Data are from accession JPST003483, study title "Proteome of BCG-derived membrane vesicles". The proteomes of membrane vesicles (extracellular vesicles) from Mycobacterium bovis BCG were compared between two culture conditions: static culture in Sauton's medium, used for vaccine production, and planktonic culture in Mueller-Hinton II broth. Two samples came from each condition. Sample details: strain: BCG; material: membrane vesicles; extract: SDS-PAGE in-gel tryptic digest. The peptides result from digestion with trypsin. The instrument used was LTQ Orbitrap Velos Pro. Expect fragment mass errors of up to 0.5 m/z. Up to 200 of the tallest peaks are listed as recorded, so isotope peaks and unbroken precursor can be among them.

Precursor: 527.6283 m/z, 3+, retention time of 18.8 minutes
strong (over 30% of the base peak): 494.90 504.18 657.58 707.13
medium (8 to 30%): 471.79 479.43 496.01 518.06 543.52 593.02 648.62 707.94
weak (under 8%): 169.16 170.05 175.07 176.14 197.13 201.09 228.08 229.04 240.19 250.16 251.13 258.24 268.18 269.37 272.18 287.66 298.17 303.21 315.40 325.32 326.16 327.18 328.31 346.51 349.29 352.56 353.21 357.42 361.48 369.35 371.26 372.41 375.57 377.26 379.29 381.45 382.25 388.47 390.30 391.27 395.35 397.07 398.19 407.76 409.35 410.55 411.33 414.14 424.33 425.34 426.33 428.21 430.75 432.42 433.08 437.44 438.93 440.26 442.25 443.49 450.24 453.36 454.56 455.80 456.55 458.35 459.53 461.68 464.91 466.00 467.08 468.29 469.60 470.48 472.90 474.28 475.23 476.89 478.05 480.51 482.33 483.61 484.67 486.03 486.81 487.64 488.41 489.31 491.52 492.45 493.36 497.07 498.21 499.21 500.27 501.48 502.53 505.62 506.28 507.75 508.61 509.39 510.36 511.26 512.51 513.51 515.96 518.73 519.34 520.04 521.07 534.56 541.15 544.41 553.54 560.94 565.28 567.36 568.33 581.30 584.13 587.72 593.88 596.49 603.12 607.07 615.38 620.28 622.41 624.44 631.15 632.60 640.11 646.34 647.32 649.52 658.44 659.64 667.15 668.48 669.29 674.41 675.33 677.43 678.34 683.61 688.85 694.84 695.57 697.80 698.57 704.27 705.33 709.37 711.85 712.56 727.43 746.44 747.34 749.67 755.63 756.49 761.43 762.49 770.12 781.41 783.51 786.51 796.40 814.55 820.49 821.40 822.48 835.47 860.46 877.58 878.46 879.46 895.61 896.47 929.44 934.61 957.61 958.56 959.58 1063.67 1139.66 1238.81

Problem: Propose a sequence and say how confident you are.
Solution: APVEVKPVGGEQSKR - 0.99

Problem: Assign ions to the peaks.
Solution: 169.16 b2, 250.16 b3-H2O, 268.18 b3, 381.45 y7++, 397.07 b4, 398.19 b4 isotope, 471.79 y13+++, 479.43 y9++, 504.18 y14+++, 518.06 y4, 543.52 y10++, 593.02 y11++, 648.62 y12-H2O++, 657.58 y12++, 707.13 y13++, 755.63 y14++, 761.43 y7, 762.49 y7 isotope, 957.61 y9, 958.56 y9 isotope